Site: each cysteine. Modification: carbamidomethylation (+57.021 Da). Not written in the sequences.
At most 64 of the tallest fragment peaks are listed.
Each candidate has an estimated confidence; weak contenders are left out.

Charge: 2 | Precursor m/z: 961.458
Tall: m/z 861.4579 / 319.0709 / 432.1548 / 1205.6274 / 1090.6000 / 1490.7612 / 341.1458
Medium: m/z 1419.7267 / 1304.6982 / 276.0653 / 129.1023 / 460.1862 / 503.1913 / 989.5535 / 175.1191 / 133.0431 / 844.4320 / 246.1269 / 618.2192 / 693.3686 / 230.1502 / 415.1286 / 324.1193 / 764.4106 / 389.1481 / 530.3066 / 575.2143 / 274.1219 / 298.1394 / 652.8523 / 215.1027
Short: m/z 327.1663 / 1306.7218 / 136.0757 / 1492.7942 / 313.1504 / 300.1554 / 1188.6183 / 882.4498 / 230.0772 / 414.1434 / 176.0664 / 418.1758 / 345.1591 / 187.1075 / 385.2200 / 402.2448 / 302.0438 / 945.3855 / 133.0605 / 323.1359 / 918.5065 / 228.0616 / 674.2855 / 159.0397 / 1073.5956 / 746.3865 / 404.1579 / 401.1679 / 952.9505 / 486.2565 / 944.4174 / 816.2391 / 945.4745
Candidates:
  (carb)-DCLADVDTKPAYQNLR 99%
Modified residues: carbamylation on the N-terminus
Formula: C80H128N24O29S
Theoretical neutral mass: 1920.9000 Da
Matched intensity: 75%
Backbone bonds with an ion: 14 of 15
Matched peaks: {"133.0431": "immonium C(cam)", "136.0757": "immonium Y", "159.0397": "b1", "175.1191": "y1", "187.1075": "int. DV-CO", "215.1027": "int. DV", "230.1502": "int. TK", "246.1269": "int. CL-CO", "274.1219": "int. CL", "300.1554": "int. LAD", "319.0709": "b2", "345.1591": "int. CLA", "385.2200": "y3-NH3", "401.1679": "int. ADVD", "402.2448": "y3", "404.1579": "a3", "414.1434": "b3-H2O", "432.1548": "b3", "460.1862": "int. CLAD", "503.1913": "b4", "530.3066": "y4", "618.2192": "b5", "652.8523": "y11^2", "693.3686": "y5", "764.4106": "y6", "844.4320": "y7-NH3", "861.4579": "y7", "882.4498": "y15^2", "952.9505": "precursor-NH3^2", "989.5535": "y8", "1090.6000": "y9", "1205.6274": "y10", "1304.6982": "y11", "1419.7267": "y12", "1490.7612": "y13"}

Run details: Taxon: Homo sapiens. Sample details: clinical group: histologically normal; time: adult; material: monocytes; extract: basic reversed-phase peptide fractionation; method: basic reversed-phase fractionation, LTQ Orbitrap Elite; fraction: 22. Proteins were proteolysed with trypsin. MS/MS fragmentation: HCD.